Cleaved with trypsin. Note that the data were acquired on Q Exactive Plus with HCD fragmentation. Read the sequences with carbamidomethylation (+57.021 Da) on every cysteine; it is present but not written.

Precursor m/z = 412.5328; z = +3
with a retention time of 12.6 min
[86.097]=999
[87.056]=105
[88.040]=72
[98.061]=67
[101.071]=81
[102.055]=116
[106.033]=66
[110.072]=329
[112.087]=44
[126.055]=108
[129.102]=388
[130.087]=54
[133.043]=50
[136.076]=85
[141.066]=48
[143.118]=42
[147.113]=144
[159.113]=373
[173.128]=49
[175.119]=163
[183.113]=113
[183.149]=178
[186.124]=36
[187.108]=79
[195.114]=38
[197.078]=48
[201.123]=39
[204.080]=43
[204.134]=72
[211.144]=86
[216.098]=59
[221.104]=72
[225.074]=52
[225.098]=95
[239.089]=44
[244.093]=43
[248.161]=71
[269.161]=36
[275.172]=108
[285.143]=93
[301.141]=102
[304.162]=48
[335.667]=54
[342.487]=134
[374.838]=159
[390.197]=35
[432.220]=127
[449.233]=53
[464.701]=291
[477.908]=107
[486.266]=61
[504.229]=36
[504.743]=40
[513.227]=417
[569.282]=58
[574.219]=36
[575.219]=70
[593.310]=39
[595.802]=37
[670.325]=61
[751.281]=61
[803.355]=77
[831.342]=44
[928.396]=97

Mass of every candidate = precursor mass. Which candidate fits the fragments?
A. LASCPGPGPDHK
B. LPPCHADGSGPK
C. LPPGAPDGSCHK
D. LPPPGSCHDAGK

LPPPGSCHDAGK, choice D. Matched b and y ions stand at 1 for A, 5 for B, 5 for C and 9 for D.

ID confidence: 0.99
Fragment assignments: y1 at 147.113; y2 at 204.134; y3 at 275.172; y4 at 390.197; y8 at 831.342; y9 at 928.396; y9 2+ at 464.701; y10 2+ at 513.227; y10 3+ at 342.487; y11 3+ at 374.838; b2 at 211.144; y1-H2O at 129.102; y1-NH3 at 130.087; y2-H2O at 186.124; y2-NH3 at 187.108; a2 at 183.149; int(PP) at 195.114; int(DAG) at 244.093; immonium L/I at 86.097; immonium D at 88.040; immonium H at 110.072; immonium C(cam) at 133.043